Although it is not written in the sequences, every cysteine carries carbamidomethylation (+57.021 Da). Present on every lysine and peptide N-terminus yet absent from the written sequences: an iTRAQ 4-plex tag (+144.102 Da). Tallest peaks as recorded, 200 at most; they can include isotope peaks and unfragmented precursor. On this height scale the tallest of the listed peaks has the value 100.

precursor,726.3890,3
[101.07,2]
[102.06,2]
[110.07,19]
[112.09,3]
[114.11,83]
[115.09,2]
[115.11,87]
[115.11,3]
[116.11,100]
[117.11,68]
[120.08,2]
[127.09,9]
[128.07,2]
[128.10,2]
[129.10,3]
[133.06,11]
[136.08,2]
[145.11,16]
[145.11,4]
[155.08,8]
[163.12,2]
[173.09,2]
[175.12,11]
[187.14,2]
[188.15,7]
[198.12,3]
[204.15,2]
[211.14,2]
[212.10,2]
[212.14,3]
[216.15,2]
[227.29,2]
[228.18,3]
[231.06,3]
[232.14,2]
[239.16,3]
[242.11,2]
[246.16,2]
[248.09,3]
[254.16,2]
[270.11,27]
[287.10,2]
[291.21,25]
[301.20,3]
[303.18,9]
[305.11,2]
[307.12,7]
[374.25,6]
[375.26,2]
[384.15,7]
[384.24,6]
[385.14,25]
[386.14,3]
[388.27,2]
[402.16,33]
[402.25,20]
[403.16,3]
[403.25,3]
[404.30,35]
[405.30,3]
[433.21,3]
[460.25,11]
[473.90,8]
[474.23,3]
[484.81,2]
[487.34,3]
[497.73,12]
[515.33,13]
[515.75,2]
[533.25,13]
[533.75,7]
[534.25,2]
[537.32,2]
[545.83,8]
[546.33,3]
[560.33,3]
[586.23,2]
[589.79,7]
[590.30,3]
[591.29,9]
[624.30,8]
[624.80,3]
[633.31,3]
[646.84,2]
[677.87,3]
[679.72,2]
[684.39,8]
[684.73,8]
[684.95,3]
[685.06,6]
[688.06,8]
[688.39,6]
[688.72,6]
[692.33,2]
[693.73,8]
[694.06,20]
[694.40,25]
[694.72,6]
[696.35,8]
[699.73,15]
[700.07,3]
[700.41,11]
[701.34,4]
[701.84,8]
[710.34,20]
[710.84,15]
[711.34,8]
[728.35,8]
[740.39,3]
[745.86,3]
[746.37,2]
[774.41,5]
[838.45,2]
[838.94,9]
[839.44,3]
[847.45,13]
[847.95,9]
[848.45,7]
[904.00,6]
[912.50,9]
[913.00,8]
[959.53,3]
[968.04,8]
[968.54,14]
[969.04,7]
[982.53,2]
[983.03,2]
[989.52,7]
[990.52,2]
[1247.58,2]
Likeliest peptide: ASVIPRPRS[+79.9663]PNMQDLK (0.90)
Mods: phosphorylation on S9; Chemical formula: C85[13C]6H158N27[15N]2O28PS; Precursor mass error: +0.9 ppm; Matched intensity: 45%; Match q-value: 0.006; Organism: Mus musculus; Observed mass: 2176.145 Da; Stretches of unproven order: P5-S9, P10-D14
Interpreted peaks: 116.11 reporter ion, 115.11 reporter ion, 114.11 reporter ion, 117.11 reporter ion, 404.30 y2, 291.21 y1, 402.25 b3, 145.11 intact tag, 515.33 b4, 303.18 b2, 693.73 parent-H3PO4+++, 545.83 b9-H3PO4++, 989.52 y7, 188.15 a1, 384.24 b3-H2O, 374.25 a3, 403.25 b3 isotope, 487.34 a4, 546.33 b9-H3PO4++ isotope, 405.30 y2 isotope, 112.09 immonium R-NH3, 115.11 reporter ion, 838.45 b14-H3PO4++, 375.26 a3 isotope, 990.52 y7 isotope, 586.23 int(PNMQD), 101.07 immonium Q, 216.15 b1

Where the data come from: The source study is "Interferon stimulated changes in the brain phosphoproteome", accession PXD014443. organism=Mus musculus. Recorded for this sample: material: primary astrocytes; extract: singly phosphorylated peptides; fraction: 2. Digestion: trypsin. Instrument | Q Exactive.